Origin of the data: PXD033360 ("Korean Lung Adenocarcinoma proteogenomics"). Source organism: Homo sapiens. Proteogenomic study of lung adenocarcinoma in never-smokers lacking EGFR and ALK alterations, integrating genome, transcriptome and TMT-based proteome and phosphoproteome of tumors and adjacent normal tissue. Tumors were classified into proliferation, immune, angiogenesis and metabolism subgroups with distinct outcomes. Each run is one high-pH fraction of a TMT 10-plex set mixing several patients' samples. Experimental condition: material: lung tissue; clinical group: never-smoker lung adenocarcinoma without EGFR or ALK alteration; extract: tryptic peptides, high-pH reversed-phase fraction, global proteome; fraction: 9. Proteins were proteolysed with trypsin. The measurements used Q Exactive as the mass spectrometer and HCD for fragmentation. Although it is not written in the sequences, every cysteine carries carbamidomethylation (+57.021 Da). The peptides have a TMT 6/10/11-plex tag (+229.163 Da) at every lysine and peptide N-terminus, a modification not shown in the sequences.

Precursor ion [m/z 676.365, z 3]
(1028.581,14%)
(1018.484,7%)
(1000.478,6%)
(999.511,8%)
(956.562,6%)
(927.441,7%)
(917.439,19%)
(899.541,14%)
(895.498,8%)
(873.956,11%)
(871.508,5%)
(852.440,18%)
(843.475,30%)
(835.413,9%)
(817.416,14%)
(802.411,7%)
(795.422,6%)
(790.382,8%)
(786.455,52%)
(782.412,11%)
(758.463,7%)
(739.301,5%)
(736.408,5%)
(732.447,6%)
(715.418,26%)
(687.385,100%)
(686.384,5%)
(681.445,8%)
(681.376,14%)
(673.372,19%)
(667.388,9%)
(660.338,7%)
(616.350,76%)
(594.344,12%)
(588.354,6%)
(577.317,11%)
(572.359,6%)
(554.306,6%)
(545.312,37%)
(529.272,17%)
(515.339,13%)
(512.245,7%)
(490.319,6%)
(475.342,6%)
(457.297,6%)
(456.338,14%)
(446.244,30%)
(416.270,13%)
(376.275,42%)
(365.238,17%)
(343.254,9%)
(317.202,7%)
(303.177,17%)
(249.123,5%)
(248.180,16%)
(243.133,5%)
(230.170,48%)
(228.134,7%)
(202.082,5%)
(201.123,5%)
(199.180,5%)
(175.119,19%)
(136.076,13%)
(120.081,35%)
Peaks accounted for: 120.081 is Imm-F, 230.170 is intact tag, 317.202 is b1, 376.275 is y1, 416.270 is b2, 515.339 is b3, 572.359 is b4, 577.317 is y2-NH3, 594.344 is y2, 681.376 is y3, 687.385 is b5, 758.463 is a6, 786.455 is b6, 795.422 is y4, 835.413 is y5-NH3, 852.440 is y5, 899.541 is b7, 999.511 is y6, 1028.581 is b8
Peptide call: SVVGDVLEFGNSW[Dioxidation]K
Estimated probability: 0.90
PTMs: dioxidation on W13; Calculated mass: 2026.0777 Da; Intensity explained: 43%; Cleavages seen: 13 of 13; From protein: Mucin-5AC (MUC5AC, P98088); Residues: 1053-1066; Observed mass: 2026.073 Da; Residues whose order the peaks leave open: none